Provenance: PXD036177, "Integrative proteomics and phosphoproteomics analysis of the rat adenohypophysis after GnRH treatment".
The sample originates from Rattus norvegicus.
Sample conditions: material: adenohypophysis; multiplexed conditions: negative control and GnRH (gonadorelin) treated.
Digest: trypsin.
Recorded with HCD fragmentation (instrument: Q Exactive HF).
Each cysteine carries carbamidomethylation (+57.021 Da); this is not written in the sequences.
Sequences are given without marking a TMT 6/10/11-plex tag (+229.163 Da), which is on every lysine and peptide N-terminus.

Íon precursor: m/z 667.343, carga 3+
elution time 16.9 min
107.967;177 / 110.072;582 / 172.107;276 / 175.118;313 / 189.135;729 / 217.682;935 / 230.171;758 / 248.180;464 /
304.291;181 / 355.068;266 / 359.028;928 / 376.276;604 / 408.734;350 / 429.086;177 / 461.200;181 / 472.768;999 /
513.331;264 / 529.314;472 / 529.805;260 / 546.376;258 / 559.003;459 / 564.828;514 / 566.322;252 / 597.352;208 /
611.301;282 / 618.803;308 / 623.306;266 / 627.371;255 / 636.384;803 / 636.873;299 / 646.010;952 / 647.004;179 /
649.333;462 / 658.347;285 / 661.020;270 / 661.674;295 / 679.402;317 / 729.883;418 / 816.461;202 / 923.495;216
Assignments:
- 376.276: y1 +K
- 513.331: y2 +H
- 627.371: y3 +N
- 646.010: prec-CH4SO+++
- 661.674: prec-NH3+++
- 110.072: imm(H)
- 230.171: whole tag
Sequence: M(+15.99)VECQLETHNHK
Estimated probability: 90%
Other candidates: none
Modifications: oxidation on M1 | Chemical formula: C78[13C]8H140N22[15N]2O26S2 | Calculated monoisotopic mass: 1999.0021 Da | Share of listed intensity explained: 23% | Cleavages seen: 3 of 11 | Measured neutral mass: 1999.007 Da | Stretches of unproven order: M1-H9